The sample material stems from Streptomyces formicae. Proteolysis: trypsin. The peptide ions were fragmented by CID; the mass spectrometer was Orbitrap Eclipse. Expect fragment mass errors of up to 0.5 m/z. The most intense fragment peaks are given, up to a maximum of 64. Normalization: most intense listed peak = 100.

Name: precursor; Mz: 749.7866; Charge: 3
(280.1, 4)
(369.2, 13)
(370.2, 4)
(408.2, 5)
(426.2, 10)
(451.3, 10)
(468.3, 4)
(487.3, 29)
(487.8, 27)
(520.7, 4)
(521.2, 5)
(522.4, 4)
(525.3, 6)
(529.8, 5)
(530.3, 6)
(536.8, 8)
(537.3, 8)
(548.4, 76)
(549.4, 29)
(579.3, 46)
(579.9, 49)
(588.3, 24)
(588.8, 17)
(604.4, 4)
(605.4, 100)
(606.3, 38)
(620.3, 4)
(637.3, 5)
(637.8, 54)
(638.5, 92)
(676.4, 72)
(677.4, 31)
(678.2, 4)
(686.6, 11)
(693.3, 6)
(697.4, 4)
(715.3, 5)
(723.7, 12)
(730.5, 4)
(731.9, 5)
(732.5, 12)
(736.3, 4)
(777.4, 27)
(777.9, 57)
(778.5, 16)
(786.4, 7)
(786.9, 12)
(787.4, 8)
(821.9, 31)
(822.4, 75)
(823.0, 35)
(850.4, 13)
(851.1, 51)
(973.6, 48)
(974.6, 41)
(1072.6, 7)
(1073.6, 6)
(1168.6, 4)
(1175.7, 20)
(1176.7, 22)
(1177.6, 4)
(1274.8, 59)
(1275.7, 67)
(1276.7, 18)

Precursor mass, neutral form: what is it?
In daltons, 2246.338, from (m/z − 1.00728) × 3.

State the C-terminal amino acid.
Lysine (K).

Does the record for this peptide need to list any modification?
Yes, it bears a TMTpro tag on the N-terminus and a TMTpro tag on K16.

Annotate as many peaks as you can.
451.3	y1
548.4	y2
605.4	y3
676.4	y4
973.6	y7
487.3	y7²⁺
1072.6	y8
536.8	y8²⁺
851.1	y14²⁺
1175.7	b8
588.8	b8²⁺
1274.8	b9
637.8	b9²⁺
686.6	b10²⁺
786.9	b12²⁺
822.4	b13²⁺
850.4	b14²⁺
579.3	b8-H2O²⁺
777.4	b12-H2O²⁺
549.4	y2 M+1
606.3	y3 M+1
677.4	y4 M+1
1073.6	y8 M+1

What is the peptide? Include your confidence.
{"(+304.21)-LELDLSTVVPSIAGPK(+304.21)": "99%"}

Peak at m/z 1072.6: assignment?
The peak at m/z 1072.6 belongs to y8, i.e. the last 8 residues (VPSIAGPK), charge 1+.

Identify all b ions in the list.
b8, b9, b10, b12, b13 and b14.

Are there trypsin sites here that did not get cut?
Missed sites: 0.

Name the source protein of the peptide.
Aconitate hydratase (acnA, A0ABY3WH44), residues 359 to 374 (shared; other genes: 1).